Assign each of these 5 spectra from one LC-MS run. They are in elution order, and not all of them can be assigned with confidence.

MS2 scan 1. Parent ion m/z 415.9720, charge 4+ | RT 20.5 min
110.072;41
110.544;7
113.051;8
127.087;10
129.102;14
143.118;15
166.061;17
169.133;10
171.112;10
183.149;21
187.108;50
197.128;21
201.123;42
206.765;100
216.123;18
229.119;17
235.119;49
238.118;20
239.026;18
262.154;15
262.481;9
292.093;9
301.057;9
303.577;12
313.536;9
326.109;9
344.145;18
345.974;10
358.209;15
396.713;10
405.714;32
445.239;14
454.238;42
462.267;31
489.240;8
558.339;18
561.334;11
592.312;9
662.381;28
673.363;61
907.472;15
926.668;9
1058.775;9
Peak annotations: {"y5": 558.339, "y6 +D": 673.363, "y7²⁺ +H": 405.714, "y8 +P": 907.472, "y8²⁺": 454.238, "b2 +VE": 229.119, "b3 +D": 344.145, "y1-H2O": 129.102, "y7-H2O²⁺": 396.713, "y8-H2O²⁺": 445.239, "a2": 201.123, "immonium H": 110.072}
What it could be:
#1 VEDVTPIPHDGTRPK	highly likely, 90%

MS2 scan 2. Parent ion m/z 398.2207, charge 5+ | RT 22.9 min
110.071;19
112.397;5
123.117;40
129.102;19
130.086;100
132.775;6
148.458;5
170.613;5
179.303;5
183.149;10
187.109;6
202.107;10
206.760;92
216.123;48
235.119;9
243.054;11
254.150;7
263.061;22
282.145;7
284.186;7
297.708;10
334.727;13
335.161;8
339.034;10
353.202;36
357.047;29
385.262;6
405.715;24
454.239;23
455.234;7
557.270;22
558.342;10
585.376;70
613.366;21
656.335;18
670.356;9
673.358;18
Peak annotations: {"y5": 558.342, "y6 +D": 673.358, "y7²⁺ +H": 405.715, "y8²⁺ +P": 454.239, "b6": 670.356, "y1-H2O": 129.102, "y1-NH3": 130.086, "y6-NH3": 656.335, "immonium H": 110.071}
What it could be:
#1 IGRVEDVTPIPHDGTRPK	highly likely, 90%

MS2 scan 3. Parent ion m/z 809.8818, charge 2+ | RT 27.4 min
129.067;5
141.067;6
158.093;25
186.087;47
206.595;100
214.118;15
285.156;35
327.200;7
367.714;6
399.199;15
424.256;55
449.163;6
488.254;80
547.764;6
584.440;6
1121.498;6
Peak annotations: {"y4": 488.254, "y11": 1121.498, "b2 +NA": 186.087, "b3 +V": 285.156, "b4 +N": 399.199, "y4-CH4SO": 424.256, "a2": 158.093, "int(VN)": 214.118}
What it could be:
#1 NAVNVGDEGGFAPPM[Oxidation]K	highly likely, 90%

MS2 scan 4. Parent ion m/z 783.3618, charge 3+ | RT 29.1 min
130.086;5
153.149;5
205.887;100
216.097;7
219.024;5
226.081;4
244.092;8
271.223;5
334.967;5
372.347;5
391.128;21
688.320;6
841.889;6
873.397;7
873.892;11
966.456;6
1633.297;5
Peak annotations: {"y10": 966.456, "y14²⁺": 688.320, "y18²⁺": 873.397, "b2 +NE": 244.092, "b3 +M[Oxidation]": 391.128, "y1-NH3": 130.086, "b2-H2O": 226.081, "a2": 216.097, "y18²⁺ isotope": 873.892}
What it could be:
#1 NEM[Oxidation]LVPDSAHGTNPASAAM[Oxidation]AGFK	about even, 60%

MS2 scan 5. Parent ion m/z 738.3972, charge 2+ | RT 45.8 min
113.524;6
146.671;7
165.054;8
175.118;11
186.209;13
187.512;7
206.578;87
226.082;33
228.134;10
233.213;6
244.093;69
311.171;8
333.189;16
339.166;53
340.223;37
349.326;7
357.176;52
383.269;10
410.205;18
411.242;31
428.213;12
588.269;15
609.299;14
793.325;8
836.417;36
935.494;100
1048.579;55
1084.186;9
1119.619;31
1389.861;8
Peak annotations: {"y1 +R": 175.118, "y3 +GT": 333.189, "y5 +FE": 609.299, "y7 +QV": 836.417, "y8 +V": 935.494, "y9 +I": 1048.579, "y10 +A": 1119.619, "b2 +EN": 244.093, "b3 +L": 357.176, "b4 +A": 428.213, "b2-H2O": 226.082, "b3-H2O": 339.166, "b4-H2O": 410.205, "int(NL)": 228.134}
What it could be:
#1 ENLAIVQVFEGTR	almost certain, 99%

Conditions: This sample is of Pyrococcus furiosus origin. His-tag pulldown on MagneHis beads from lysed cells, acetone precipitation, SDS-PAGE with 23 gel slices, in-gel trypsin digestion, C18 nanoLC, Q Exactive HF DDA Top30; Mascot-merged results per lane. Conditions of this sample: strain: HisOnly; material: His-tag affinity eluate from cell lysate; genotype: plasmid expressing 6xHis-tag only; treatment: pulldown bait: His-tag only (control); time: 12 hours growth; medium: half-strength SME with yeast extract, peptone, pyruvate; setting: 95 °C, anaerobic. Cleavage enzyme: trypsin. The experiment used Q Exactive HF as its mass spectrometer.